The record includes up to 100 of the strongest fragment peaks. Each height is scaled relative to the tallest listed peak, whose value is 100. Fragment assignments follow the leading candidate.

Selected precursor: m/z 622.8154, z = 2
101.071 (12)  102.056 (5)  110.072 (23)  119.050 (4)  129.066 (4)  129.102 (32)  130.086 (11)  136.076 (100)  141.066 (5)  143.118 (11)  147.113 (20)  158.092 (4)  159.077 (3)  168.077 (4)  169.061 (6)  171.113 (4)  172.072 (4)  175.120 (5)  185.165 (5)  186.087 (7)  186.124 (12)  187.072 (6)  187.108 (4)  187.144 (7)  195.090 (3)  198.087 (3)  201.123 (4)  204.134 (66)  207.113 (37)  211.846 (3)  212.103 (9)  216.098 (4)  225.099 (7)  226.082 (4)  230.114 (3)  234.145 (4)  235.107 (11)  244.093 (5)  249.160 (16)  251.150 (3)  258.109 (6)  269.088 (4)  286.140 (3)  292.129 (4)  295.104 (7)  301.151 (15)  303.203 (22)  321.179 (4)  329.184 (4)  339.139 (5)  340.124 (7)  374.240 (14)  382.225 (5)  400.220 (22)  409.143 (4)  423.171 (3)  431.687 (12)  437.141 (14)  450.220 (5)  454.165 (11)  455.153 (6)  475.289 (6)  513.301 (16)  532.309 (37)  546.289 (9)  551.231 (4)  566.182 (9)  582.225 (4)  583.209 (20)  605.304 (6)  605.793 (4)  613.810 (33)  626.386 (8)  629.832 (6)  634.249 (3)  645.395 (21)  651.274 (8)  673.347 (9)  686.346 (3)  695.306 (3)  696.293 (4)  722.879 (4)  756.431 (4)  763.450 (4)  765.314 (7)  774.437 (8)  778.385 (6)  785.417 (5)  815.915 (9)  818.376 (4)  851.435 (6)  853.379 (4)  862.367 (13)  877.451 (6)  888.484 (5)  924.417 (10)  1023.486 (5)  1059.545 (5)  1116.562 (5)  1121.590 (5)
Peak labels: [(204.134, "y2"), (532.309, "y6"), (613.810, "p-H2O++"), (129.102, "y1-H2O"), (303.203, "y3"), (645.395, "y7"), (583.209, "b6-NH3"), (147.113, "y1"), (374.240, "y4"), (101.071, "a1"), (186.124, "y2-H2O"), (454.165, "b5-NH3"), (130.086, "y1-NH3"), (924.417, "b10-H2O"), (212.103, "int GTA-H2O"), (774.437, "y8"), (186.087, "b2"), (340.124, "b4-NH3"), (225.099, "b3-H2O"), (475.289, "y5"), (169.061, "b2-NH3"), (888.484, "y9"), (339.139, "b4-H2O"), (1059.545, "y11"), (1116.562, "y12"), (102.056, "immonium E"), (1023.486, "b11-H2O"), (853.379, "b9-H2O"), (226.082, "b3-NH3"), (329.184, "int GTAV"), (582.225, "b6-H2O"), (168.077, "b2-H2O"), (696.293, "b7-NH3"), (187.108, "y2-NH3"), (756.431, "y8-H2O"), (158.092, "a2"), (695.306, "b7-H2O"), (230.114, "int GTA")]
Match: QGGNNELGTAVGK (prob. 0.99)
Mods: none
Formula: C50H85N17O20
Precursor mass error: +0.5 ppm
Explained intensity: 45%
Bonds covered: 11 of 12
Neutral mass: 1243.616 Da
Termini: one end was not made by the enzyme
Stretches of unproven order: G3-N4

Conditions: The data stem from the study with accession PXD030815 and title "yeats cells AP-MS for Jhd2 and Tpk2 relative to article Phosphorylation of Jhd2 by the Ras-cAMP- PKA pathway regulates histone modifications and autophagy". The material is from Saccharomyces cerevisiae. Recorded for this sample: material: affinity-purified protein complexes from cell lysate; medium: YPD rich medium; time: grown to OD600 1.0; extract: anti-FLAG or IgG bead affinity purification, on-bead trypsin digest. The protein sample was treated with trypsin for digestion. Measured on Q Exactive HF (HCD).